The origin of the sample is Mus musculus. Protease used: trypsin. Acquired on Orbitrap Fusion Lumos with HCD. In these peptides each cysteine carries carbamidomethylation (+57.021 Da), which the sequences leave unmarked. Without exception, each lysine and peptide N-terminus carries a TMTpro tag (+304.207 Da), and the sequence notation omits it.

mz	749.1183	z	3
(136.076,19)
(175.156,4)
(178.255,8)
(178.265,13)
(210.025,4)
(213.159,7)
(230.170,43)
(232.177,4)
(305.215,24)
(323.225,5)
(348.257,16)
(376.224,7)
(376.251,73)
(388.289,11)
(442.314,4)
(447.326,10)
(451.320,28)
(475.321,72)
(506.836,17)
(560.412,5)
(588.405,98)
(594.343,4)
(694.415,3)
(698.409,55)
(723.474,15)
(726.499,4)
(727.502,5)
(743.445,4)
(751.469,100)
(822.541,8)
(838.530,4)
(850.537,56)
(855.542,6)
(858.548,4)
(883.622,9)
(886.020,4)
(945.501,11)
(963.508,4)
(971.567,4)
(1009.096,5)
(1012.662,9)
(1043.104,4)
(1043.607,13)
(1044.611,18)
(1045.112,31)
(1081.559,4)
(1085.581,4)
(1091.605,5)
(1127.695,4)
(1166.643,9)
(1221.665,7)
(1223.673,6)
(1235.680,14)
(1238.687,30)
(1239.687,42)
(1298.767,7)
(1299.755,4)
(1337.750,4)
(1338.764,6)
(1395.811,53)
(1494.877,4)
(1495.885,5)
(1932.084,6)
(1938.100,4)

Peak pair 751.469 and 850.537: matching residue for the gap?
The interval measures 99.068 and matches valine (V), residue mass 99.068.

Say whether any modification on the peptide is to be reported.
No, none.

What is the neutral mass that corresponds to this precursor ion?
First m/z − 1.00728, then × 3: 2244.333 Da.

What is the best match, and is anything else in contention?
  AVLYVPGNDEKK 0.99

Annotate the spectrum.
immonium Y	136.076
int VL	213.159
intact tag	305.215
a1	348.257
int VLY	376.224
b1	376.251
y2^2+	442.314
a2	447.326
y1	451.320
b2	475.321
y3^2+	506.836
a3	560.412
b3	588.405
y7^2+	698.409
a4	723.474
precursor-NH3^3+	743.445
b4	751.469
a5	822.541
b5	850.537
y2	883.622
y10^2+	886.020
int PGNDEK	945.501
y3	1012.662
y4	1127.695
y6	1298.767
y7	1395.811
y8	1494.877
y8 iso1	1495.885

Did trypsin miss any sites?
n = 1; after K11.

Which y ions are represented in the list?
y1, y2, y3, y4, y6, y7, y8 and y10.